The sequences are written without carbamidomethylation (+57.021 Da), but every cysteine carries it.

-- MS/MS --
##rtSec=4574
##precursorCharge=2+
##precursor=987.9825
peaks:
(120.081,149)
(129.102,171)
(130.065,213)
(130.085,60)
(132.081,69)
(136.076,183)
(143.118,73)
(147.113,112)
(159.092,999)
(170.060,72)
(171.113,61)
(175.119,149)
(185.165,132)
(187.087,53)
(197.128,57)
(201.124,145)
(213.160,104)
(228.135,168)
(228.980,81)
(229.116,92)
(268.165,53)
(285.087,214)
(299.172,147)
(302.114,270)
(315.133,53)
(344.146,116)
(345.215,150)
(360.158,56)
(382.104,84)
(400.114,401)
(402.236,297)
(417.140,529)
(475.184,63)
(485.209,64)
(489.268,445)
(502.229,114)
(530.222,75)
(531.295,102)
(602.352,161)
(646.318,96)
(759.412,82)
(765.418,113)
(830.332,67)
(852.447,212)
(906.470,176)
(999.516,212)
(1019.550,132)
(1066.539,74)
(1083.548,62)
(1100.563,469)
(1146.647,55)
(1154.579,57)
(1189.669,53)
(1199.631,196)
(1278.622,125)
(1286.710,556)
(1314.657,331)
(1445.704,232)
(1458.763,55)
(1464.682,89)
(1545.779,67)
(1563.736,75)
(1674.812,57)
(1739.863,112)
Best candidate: GAWDSGDPGLLFIDEINR
ID confidence: very strong, 99%
PTMs: none; Elemental formula: C88H131N23O29; Precursor error: +1.1 ppm; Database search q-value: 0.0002; Measured neutral mass: 1973.950 Da; Order taken from the database: G1-D4, G6-D7, G9-L10, E15-N17
Explained peaks:
120.081 → immonium F
159.092 → immonium W
175.119 → y1+
268.165 → internal PGL
531.295 → y4+
646.318 → y5+
759.412 → y6+
906.470 → y7+
1019.550 → y8+
1189.669 → y10+
1286.710 → y11+
1458.763 → y13+
1545.779 → y14+

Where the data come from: Sample details: organism: Metallosphaera javensis; material: whole cells; treatment: none (host monoculture). Digestion protease: trypsin. The instrument was Orbitrap Exploris 480, and the fragmentation method was HCD.